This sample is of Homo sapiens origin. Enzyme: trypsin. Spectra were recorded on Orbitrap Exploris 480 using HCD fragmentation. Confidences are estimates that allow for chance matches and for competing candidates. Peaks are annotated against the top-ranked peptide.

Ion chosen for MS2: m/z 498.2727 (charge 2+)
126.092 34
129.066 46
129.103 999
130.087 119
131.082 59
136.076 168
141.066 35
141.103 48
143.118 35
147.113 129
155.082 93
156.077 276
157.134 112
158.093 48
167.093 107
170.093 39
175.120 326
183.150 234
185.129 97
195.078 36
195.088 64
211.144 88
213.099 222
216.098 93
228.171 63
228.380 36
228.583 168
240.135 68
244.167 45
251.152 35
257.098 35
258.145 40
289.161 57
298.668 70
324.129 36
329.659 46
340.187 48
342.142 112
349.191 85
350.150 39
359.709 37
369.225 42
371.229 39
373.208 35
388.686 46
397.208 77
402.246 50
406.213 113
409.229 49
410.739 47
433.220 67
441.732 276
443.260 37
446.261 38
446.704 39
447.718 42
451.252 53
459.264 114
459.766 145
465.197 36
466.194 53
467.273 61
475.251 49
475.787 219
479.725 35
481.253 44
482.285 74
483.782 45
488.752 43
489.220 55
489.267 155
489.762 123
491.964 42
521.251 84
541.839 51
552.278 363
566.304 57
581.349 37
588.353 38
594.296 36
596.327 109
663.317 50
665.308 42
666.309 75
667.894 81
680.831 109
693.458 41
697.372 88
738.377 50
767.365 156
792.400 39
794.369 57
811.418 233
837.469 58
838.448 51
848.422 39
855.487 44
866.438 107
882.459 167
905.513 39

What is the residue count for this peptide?
Length: 8 residues.

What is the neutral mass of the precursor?
994.531 Da = 2 × (m/z − 1.00728).

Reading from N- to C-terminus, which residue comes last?
Arginine, R.

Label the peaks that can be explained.
175.12 = y(1); 289.16 = y(2); 402.25 = y(3); 596.33 = y(4); 298.67 = y(4)++; 697.37 = y(5); 349.19 = y(5)++; 811.42 = y(6); 406.21 = y(6)++; 882.46 = y(7); 441.73 = y(7)++; 185.13 = b(2); 594.30 = b(5); 158.09 = y(1)-NH3; 340.19 = y(5)-H2O++; 397.21 = y(6)-H2O++; 433.22 = y(7)-NH3++; 157.13 = a(2); 566.30 = a(5); 489.27 = prec-H2O++; 489.76 = prec-NH3++

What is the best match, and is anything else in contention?
IANTH[+57.0215]LNR, 90%

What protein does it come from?
Kinesin-like protein KIF23 (KIF23, Q02241), residues 289 to 296.

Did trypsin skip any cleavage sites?
No missed cleavages.